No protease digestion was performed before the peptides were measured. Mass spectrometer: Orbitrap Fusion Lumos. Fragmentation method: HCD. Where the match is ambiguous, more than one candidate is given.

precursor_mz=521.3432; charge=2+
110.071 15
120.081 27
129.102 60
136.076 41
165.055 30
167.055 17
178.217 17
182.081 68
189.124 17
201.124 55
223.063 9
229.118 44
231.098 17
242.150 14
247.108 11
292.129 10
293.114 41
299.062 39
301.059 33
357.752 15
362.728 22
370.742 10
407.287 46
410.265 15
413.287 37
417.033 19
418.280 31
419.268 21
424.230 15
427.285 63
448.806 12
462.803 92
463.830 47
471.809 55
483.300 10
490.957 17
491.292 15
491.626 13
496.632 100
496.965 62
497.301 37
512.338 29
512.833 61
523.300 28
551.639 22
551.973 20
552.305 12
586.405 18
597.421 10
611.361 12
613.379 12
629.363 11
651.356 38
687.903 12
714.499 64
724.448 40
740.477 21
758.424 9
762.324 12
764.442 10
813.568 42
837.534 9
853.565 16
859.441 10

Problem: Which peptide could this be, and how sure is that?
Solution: DLVKRKIAV (confidence 99%)

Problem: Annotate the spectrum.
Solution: 189.124 [y2] | 586.405 [y5] | 714.499 [y6] | 357.752 [y6(2+)] | 813.568 [y7] | 407.287 [y7(2+)] | 463.830 [y8(2+)] | 229.118 [b2] | 740.477 [b6] | 370.742 [b6(2+)] | 853.565 [b7] | 427.285 [b7(2+)] | 462.803 [b8(2+)] | 418.280 [b7-H2O(2+)] | 201.124 [a2] | 512.338 [p-H2O(2+)] | 512.833 [p-NH3(2+)]